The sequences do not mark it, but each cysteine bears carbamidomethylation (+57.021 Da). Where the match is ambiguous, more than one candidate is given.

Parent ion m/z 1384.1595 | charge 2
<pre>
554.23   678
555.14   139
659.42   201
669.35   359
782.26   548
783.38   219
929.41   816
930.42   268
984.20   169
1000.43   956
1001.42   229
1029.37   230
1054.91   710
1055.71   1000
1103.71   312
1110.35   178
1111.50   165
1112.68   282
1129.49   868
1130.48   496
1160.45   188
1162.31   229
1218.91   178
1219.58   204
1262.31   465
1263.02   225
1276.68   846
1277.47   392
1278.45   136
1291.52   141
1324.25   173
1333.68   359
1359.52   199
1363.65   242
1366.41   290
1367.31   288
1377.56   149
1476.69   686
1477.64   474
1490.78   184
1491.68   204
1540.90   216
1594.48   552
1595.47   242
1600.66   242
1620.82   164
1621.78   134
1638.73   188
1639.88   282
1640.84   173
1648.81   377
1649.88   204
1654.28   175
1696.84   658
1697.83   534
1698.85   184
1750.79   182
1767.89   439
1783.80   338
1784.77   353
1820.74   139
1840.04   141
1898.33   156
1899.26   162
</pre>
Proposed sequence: IMSIVDPNNSGYVTFEAFLDFMTR (99%)
PTMs: none | Chemical formula: C125H187N29O38S2 | Precursor error: +0.4 ppm | Explained intensity: 65% | Backbone bonds with an ion: 16 of 23 | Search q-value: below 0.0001 | Protein: Alpha-actinin, sarcomeric (CGI_10003110, K1RH58) | Position in protein: 783-806 | Neutral mass: 2766.304 Da
Fragment matches:
<pre>
554.23   678 "y4"
555.14   139 "y4 iso1"
659.42   201 "b6"
669.35   359 "y5"
782.26   548 "y6"
783.38   219 "y6 iso1"
929.41   816 "y7"
930.42   268 "y7 iso1"
984.20   169 "unassigned"
1000.43   956 "y8"
1001.42   229 "y8 iso1"
1029.37   230 "unassigned"
1054.91   710 "y18^2"
1055.71   1000 "unassigned"
1103.71   312 "unassigned"
1110.35   178 "b11-H2O"
1111.50   165 "unassigned"
1112.68   282 "y19^2"
1129.49   868 "y9"
1130.48   496 "y9 iso1"
1160.45   188 "unassigned"
1162.31   229 "y20^2"
1218.91   178 "unassigned"
1219.58   204 "unassigned"
1262.31   465 "y22^2"
1263.02   225 "unassigned"
1276.68   846 "y10"
1277.47   392 "unassigned"
1278.45   136 "unassigned"
1291.52   141 "b12"
1324.25   173 "unassigned"
1333.68   359 "unassigned"
1359.52   199 "y11-H2O"
1363.65   242 "unassigned"
1366.41   290 "unassigned"
1367.31   288 "unassigned"
1377.56   149 "y11"
1476.69   686 "y12"
1477.64   474 "y12 iso1"
1490.78   184 "unassigned"
1491.68   204 "b14"
1540.90   216 "unassigned"
1594.48   552 "unassigned"
1595.47   242 "unassigned"
1600.66   242 "unassigned"
1620.82   164 "b15-H2O"
1621.78   134 "unassigned"
1638.73   188 "b15"
1639.88   282 "y13"
1640.84   173 "y13 iso1"
1648.81   377 "unassigned"
1649.88   204 "unassigned"
1654.28   175 "unassigned"
1696.84   658 "y14"
1697.83   534 "y14 iso1"
1698.85   184 "unassigned"
1750.79   182 "b16-NH3"
1767.89   439 "b16"
1783.80   338 "y15"
1784.77   353 "y15 iso1"
1820.74   139 "b17-H2O"
1840.04   141 "unassigned"
1898.33   156 "unassigned"
1899.26   162 "unassigned"
</pre>

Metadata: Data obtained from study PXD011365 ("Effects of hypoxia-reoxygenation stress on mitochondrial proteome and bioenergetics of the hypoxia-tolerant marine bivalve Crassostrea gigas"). The biological material was derived from Magallana gigas. Experimental condition: material: gill mitochondria; extract: phosphoprotein-enriched mitochondrial proteins. The proteins underwent trypsin digestion. The fragment scans are low resolution (about ±0.5 m/z).